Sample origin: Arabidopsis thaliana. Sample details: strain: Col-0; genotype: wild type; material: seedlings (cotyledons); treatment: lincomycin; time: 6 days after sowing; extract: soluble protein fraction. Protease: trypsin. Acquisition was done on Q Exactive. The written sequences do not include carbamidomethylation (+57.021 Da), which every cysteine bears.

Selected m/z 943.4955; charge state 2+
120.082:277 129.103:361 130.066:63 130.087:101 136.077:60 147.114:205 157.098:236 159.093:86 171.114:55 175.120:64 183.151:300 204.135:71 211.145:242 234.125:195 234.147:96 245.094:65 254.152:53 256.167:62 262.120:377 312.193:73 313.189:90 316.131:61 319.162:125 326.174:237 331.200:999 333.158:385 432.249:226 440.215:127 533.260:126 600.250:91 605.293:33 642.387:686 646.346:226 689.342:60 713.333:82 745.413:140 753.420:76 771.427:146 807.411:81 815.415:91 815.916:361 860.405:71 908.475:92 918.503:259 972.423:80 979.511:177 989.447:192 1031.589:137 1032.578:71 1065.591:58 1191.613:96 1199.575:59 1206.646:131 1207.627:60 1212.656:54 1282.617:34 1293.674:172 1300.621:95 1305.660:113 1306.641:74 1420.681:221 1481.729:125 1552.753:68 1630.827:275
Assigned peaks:
147.114 y1 +K
234.147 y2 +S
331.200 y3 +P
432.249 y4 +T
642.387 y6 +PL
771.427 y7 +E
918.503 y8 +F
1031.589 y9 +L
1191.613 y10 +C
1305.660 y11 +N
1420.681 y12 +D
1630.827 y14 +PL
815.916 y14++
157.098 b2 +GV
256.167 b3 +V
130.087 y1-NH3
313.189 y3-H2O
753.420 y7-H2O
807.411 y14-NH3++
129.103 a2
183.151 internal PL-CO
211.145 internal PL
312.193 internal PLT
326.174 internal PLD
440.215 internal PLDN
600.250 internal PLDNC
713.333 internal PLDNCL
120.082 Imm-F
Potential peptides:
- GVVPLDNCLFEPLTPSK [0.99]
Mods: only the fixed ones
Theoretical neutral mass: 1884.9655 Da
Taxon: Arabidopsis thaliana
Measured neutral mass: 1884.976 Da